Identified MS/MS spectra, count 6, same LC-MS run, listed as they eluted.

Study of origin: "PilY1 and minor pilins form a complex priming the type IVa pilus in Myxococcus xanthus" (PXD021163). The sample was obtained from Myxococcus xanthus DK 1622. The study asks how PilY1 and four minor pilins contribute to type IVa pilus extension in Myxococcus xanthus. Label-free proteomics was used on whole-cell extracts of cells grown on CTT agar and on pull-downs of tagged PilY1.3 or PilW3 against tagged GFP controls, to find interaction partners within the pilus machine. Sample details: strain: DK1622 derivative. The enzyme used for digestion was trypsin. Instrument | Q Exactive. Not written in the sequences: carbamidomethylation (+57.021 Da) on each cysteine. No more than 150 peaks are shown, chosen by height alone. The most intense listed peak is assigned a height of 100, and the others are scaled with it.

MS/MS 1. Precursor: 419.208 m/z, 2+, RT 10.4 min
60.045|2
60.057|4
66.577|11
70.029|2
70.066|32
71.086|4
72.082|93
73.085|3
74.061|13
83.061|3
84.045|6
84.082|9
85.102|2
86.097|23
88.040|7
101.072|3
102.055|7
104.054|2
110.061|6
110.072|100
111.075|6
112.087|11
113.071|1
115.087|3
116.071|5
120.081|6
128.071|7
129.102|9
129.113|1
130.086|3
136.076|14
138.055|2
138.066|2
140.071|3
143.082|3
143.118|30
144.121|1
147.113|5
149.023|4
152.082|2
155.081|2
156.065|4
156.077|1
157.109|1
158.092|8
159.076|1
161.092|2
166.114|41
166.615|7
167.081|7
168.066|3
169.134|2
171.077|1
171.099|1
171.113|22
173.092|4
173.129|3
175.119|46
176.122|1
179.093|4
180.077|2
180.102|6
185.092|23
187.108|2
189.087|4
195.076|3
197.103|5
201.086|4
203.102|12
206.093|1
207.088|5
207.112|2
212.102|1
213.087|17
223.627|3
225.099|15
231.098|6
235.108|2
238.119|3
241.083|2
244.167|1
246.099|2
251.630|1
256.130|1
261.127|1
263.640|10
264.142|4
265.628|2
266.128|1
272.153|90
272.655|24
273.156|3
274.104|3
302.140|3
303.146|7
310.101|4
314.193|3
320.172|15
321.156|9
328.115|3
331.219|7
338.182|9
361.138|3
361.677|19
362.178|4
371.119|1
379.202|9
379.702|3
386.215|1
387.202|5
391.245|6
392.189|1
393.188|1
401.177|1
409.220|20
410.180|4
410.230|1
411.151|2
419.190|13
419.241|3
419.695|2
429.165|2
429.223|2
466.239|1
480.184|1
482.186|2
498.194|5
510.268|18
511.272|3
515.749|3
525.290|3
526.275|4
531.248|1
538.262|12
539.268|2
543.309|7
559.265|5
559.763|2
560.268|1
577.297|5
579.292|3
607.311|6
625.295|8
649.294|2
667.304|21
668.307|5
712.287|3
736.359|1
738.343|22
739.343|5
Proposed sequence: VAEEAYR
Confidence: high
Close rivals: -
Elemental formula: C36H56N10O13; Source protein: Winged helix DNA-binding domain-containing protein (MXAN_5528, Q1D102); Order not fixed by the main ion series: none
Assignments: 72.082 (immonium V) | 73.085 (immonium V+i) | 84.045 (immonium E-H2O) | 102.055 (immonium E) | 112.087 (immonium R-NH3) | 129.113 (immonium R) | 136.076 (immonium Y) | 143.118 (a2) | 144.121 (a2+i) | 157.109 (y1-H2O) | 158.092 (y1-NH3) | 171.113 (b2) | 175.119 (y1) | 176.122 (y1+i) | 320.172 (y2-H2O) | 321.156 (y2-NH3) | 338.182 (y2) | 392.189 (y3-NH3) | 409.220 (y3) | 538.262 (y4) | 539.268 (y4+i) | 649.294 (y5-H2O) | 667.304 (y5) | 668.307 (y5+i) | 738.343 (y6) | 739.343 (y6+i)

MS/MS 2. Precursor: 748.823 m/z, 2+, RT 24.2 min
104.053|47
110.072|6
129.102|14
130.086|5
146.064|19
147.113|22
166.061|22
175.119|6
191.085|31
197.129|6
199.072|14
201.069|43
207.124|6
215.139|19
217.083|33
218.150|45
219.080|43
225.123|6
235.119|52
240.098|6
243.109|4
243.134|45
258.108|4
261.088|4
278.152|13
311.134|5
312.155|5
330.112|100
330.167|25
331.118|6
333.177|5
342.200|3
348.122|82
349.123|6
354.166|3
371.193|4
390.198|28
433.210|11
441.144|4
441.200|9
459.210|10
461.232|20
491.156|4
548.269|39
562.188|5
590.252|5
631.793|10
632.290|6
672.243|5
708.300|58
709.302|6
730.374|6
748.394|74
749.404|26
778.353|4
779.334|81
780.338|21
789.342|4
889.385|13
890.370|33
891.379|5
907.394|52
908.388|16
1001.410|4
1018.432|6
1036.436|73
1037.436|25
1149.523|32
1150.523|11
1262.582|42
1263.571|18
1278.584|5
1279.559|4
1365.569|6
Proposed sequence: M(ox)AELELACGSEDR
Confidence: fairly high
Close rivals: -
Elemental formula: C58H97N17O25S2; Source protein: Iminophenyl-pyruvate dimer synthase VioB (BHS09_31000, A0AAE6KVD3); Order not fixed by the main ion series: M1-A2, L6-D12
Assignments: 104.053 (immonium M) | 175.119 (y1) | 191.085 (a2) | 199.072 (SE-H2O internal) | 201.069 (b2-H2O) | 215.139 (EL-CO internal) | 217.083 (SE internal) | 219.080 (b2) | 225.123 (EL-H2O internal) | 243.134 (EL internal) | 330.112 (b3-H2O) | 331.118 (b3-H2O+i) | 348.122 (b3) | 349.123 (b3+i) | 590.252 (b5) | 889.385 (y8-H2O) | 890.370 (y8-NH3) | 891.379 (y8-NH3+i) | 907.394 (y8) | 1018.432 (y9-H2O) | 1036.436 (y9) | 1037.436 (y9+i) | 1149.523 (y10) | 1150.523 (y10+i)

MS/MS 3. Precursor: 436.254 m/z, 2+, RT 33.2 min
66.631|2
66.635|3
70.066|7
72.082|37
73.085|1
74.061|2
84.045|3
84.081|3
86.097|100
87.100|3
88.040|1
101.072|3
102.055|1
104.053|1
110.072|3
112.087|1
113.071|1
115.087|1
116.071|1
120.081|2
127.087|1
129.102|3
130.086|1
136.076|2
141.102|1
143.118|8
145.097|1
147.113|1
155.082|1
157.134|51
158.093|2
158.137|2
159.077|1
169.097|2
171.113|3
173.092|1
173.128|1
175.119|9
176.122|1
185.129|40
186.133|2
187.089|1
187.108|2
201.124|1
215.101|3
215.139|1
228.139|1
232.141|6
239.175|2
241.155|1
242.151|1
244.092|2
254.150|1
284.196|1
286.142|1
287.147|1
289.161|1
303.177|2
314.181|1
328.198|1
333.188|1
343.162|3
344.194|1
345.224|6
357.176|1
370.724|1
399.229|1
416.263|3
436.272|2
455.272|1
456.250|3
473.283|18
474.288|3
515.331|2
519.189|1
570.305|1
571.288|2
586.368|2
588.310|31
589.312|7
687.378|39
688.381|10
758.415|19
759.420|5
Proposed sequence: LAVDQLGR
Confidence: high
Close rivals: -
Elemental formula: C37H66N12O12; Source protein: Glycine--tRNA ligase beta subunit (glyS, Q1D7R9); Order not fixed by the main ion series: none
Assignments: 72.082 (immonium V) | 73.085 (immonium V+i) | 84.045 (immonium Q-NH3) | 86.097 (immonium L/I) | 87.100 (immonium L/I+i) | 88.040 (immonium D) | 101.072 (immonium Q) | 112.087 (immonium R-NH3) | 143.118 (AV-CO internal) | 157.134 (a2) | 158.093 (y1-NH3) | 158.137 (a2+i) | 171.113 (AV internal) | 175.119 (y1) | 176.122 (y1+i) | 185.129 (b2) | 186.133 (b2+i) | 187.108 (VD-CO internal) | 215.101 (VD internal) | 232.141 (y2) | 242.151 (QL internal) | 244.092 (DQ internal) | 284.196 (b3) | 286.142 (y5-NH3^2) | 328.198 (y3-NH3) | 343.162 (VDQ internal) | 344.194 (y6^2) | 345.224 (y3) | 357.176 (DQL internal) | 455.272 (y4-H2O) | 473.283 (y4) | 474.288 (y4+i) | 570.305 (y5-H2O) | 571.288 (y5-NH3) | 588.310 (y5) | 589.312 (y5+i) | 687.378 (y6) | 688.381 (y6+i) | 758.415 (y7) | 759.420 (y7+i)

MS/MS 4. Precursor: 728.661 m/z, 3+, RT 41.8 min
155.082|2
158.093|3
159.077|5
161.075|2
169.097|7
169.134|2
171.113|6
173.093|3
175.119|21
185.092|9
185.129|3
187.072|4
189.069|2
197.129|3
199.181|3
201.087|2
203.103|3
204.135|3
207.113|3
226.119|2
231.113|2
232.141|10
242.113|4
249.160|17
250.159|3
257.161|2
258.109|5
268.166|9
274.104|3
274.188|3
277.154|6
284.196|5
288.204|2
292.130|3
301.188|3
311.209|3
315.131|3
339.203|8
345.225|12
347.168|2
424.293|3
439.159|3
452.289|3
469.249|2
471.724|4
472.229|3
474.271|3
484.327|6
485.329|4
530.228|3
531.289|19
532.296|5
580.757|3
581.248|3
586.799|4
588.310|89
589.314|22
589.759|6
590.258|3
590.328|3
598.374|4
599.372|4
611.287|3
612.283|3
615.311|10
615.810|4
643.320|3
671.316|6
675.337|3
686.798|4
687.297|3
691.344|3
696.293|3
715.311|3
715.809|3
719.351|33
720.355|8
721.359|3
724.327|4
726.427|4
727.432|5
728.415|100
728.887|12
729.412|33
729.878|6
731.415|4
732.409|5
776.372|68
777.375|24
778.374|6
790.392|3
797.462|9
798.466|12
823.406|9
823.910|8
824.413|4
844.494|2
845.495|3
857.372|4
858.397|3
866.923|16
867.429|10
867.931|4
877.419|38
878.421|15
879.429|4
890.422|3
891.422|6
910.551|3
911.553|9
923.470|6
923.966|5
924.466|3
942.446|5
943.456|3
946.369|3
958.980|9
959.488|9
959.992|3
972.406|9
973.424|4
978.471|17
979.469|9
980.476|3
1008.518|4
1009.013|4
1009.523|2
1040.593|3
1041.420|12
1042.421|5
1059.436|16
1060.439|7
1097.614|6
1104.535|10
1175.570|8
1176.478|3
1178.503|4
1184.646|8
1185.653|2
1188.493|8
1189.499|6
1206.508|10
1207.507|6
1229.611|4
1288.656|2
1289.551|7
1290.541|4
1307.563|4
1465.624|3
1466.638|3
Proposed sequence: LYQEHGEDSFTTGMGGEAVR
Confidence: high
Close rivals: -
Elemental formula: C92H138N26O34S; Source protein: DNA-directed RNA polymerase subunit beta' (rpoC, Q1D7U2); Order not fixed by the main ion series: L1-Y2, Q3-H5, G6-E7
Assignments: 158.093 (y1-NH3) | 159.077 (TG internal) | 161.075 (GM-CO internal) | 171.113 (AV internal) | 173.093 (EA-CO internal) | 175.119 (y1) | 185.092 (TT-H2O internal) | 187.072 (GE internal) | 189.069 (GM internal) | 201.087 (EA internal) | 203.103 (TT internal) | 249.160 (a2) | 257.161 (y2-NH3) | 258.109 (QE internal) | 274.188 (y2) | 277.154 (b2) | 292.130 (YQ internal) | 315.131 (GGEA internal) | 345.225 (y3) | 439.159 (HGED internal) | 474.271 (y4) | 530.228 (b9^2) | 531.289 (y5) | 532.296 (y5+i) | 588.310 (y6) | 589.314 (y6+i) | 643.320 (a5) | 671.316 (b5) | 696.293 (b12-NH3^2) | 719.351 (y7) | 720.355 (y7+i) | 721.359 (y7+2i) | 776.372 (y8) | 777.375 (y8+i) | 778.374 (y8+2i) | 857.372 (b7) | 877.419 (y9) | 878.421 (y9+i) | 879.429 (y9+2i) | 972.406 (b8) | 978.471 (y10) | 979.469 (y10+i) | 980.476 (y10+2i) | 1041.420 (b9-H2O) | 1042.421 (b9-H2O+i) | 1059.436 (b9) | 1060.439 (b9+i) | 1188.493 (b10-H2O) | 1189.499 (b10-H2O+i) | 1206.508 (b10) | 1207.507 (b10+i) | 1289.551 (b11-H2O) | 1307.563 (b11) | 1465.624 (b13) | 1466.638 (b13+i)

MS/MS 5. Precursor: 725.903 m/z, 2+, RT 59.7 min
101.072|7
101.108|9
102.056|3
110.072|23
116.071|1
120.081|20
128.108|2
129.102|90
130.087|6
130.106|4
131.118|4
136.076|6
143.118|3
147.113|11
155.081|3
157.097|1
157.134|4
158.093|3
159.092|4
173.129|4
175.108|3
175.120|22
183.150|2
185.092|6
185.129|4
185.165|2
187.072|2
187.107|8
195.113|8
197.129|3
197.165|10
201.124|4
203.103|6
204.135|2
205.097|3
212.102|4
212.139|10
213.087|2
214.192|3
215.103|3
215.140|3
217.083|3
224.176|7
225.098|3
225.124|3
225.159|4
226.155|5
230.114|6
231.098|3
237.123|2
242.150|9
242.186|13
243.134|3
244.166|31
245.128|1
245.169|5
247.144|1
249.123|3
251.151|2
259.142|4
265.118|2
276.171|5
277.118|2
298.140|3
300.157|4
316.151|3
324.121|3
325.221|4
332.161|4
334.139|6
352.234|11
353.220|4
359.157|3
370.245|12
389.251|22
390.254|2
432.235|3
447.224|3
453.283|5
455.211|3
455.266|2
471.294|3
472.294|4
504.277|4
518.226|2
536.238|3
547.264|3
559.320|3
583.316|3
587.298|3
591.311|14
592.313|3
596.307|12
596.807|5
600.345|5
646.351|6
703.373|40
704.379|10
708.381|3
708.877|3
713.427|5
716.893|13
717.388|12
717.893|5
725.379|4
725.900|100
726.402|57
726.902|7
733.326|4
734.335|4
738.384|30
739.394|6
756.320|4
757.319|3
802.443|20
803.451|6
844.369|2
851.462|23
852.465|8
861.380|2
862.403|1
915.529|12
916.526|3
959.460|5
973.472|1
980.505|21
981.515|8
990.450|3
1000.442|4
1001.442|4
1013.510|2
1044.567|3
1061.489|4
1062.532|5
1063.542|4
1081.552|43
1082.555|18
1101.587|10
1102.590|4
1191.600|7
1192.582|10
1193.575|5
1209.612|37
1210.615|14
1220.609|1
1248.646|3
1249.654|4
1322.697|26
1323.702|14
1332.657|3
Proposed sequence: KLQTEIFSDLTR
Confidence: high
Close rivals: -
Elemental formula: C64H107N17O21; Source protein: Acetyl-coenzyme A carboxylase carboxyl transferase subunit alpha (accA, Q1D555); Order not fixed by the main ion series: none
Assignments: 101.072 (immonium Q) | 101.108 (a1) | 102.056 (immonium E) | 120.081 (immonium F) | 158.093 (y1-NH3) | 175.120 (y1) | 197.129 (LT-H2O internal) | 203.103 (TE-CO internal) | 212.102 (QT-H2O internal) | 213.087 (TE-H2O internal) | 214.192 (a2) | 215.140 (LT internal) | 224.176 (b2-H2O) | 225.124 (EI-H2O internal) | 225.159 (b2-NH3) | 230.114 (QT internal) | 231.098 (TE internal) | 242.150 (LQ internal) | 242.186 (b2) | 243.134 (EI internal) | 259.142 (y2-NH3) | 276.171 (y2) | 298.140 (SDL-H2O internal) | 316.151 (SDL internal) | 352.234 (b3-H2O) | 353.220 (b3-NH3) | 359.157 (QTE internal) | 370.245 (b3) | 389.251 (y3) | 390.254 (y3+i) | 453.283 (b4-H2O) | 471.294 (b4) | 504.277 (y4) | 591.311 (y5) | 592.313 (y5+i) | 596.307 (y10-H2O^2) | 596.807 (y10-H2O^2+i) | 713.427 (b6) | 716.893 (precursor-H2O^2) | 725.900 (precursor^2) | 726.402 (precursor^2+i) | 726.902 (precursor^2+2i) | 738.384 (y6) | 739.394 (y6+i) | 851.462 (y7) | 852.465 (y7+i) | 980.505 (y8) | 981.515 (y8+i) | 1081.552 (y9) | 1082.555 (y9+i) | 1191.600 (y10-H2O) | 1192.582 (y10-NH3) | 1209.612 (y10) | 1210.615 (y10+i) | 1322.697 (y11) | 1323.702 (y11+i)
Probably co-isolated: HSVTDDTPFIAQQGEDWAR, charge 3, m/z 725.00; its peaks: 225.098 (b2) | 432.235 (y3) | 547.264 (y4) | 733.326 (y6) | 756.320 (b7) | 861.380 (y7) | 1000.442 (b9)

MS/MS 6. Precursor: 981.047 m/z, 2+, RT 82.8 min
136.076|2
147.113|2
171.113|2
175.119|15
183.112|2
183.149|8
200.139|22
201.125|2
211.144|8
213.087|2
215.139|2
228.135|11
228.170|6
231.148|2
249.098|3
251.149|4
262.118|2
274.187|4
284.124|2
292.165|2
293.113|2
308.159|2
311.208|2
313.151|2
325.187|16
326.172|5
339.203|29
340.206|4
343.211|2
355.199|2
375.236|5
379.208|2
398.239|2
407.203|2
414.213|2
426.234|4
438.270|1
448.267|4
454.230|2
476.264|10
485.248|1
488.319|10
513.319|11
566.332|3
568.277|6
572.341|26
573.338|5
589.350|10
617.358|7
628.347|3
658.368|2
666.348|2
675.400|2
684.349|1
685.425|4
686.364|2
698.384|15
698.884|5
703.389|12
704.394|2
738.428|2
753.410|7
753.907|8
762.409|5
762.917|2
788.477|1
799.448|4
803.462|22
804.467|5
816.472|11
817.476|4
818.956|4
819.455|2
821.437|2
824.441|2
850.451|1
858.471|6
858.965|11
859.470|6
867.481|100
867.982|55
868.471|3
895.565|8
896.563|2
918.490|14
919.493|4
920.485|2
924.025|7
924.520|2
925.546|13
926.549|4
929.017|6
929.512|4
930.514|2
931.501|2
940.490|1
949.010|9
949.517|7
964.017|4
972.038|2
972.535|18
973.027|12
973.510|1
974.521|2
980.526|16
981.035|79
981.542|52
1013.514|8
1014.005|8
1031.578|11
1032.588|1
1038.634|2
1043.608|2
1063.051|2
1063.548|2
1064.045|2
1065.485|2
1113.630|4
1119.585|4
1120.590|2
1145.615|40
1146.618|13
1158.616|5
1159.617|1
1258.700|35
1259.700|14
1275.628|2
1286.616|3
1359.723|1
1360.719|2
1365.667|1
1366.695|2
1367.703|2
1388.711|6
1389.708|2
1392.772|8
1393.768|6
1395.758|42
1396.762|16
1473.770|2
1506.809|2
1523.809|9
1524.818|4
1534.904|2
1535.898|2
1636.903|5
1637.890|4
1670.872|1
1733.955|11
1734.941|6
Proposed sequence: NLPLQHLNLDSVELTVR
Confidence: high
Close rivals: -
Elemental formula: C86H145N25O27; Source protein: Alpha-2-macroglobulin (MXAN_2417, Q1D9N6); Order not fixed by the main ion series: S11-V12
Assignments: 175.119 (y1) | 183.112 (TV-H2O internal) | 183.149 (LP-CO internal) | 200.139 (a2) | 201.125 (TV internal) | 211.144 (LP internal) | 215.139 (LT internal) | 228.135 (b2) | 251.149 (HL internal) | 274.187 (y2) | 308.159 (b3-NH3) | 325.187 (b3) | 339.203 (PLQ internal) | 340.206 (PLQ internal+i) | 375.236 (y3) | 379.208 (LQH internal) | 438.270 (b4) | 476.264 (PLQH internal) | 488.319 (y4) | 566.332 (b5) | 589.350 (PLQHL internal) | 617.358 (y5) | 686.364 (b6-NH3) | 698.384 (y12^2) | 698.884 (y12^2+i) | 703.389 (b6) | 704.394 (b6+i) | 753.410 (y13-H2O^2) | 753.907 (y13-NH3^2) | 762.409 (y13^2) | 762.917 (y13^2+i) | 788.477 (a7) | 799.448 (b7-NH3) | 803.462 (y7) | 804.467 (y7+i) | 816.472 (b7) | 817.476 (b7+i) | 818.956 (y14^2) | 819.455 (y14^2+i) | 858.471 (y15-H2O^2) | 858.965 (y15-NH3^2) | 859.470 (y15-NH3^2+i) | 867.481 (y15^2) | 867.982 (y15^2+i) | 918.490 (y8) | 919.493 (y8+i) | 924.025 (y16^2) | 924.520 (y16^2+i) | 972.038 (precursor-H2O^2) | 972.535 (precursor-NH3^2) | 1031.578 (y9) | 1032.588 (y9+i) | 1043.608 (b9) | 1145.615 (y10) | 1146.618 (y10+i) | 1258.700 (y11) | 1259.700 (y11+i) | 1395.758 (y12) | 1396.762 (y12+i) | 1473.770 (b13) | 1523.809 (y13) | 1524.818 (y13+i) | 1636.903 (y14) | 1670.872 (b15-NH3) | 1733.955 (y15)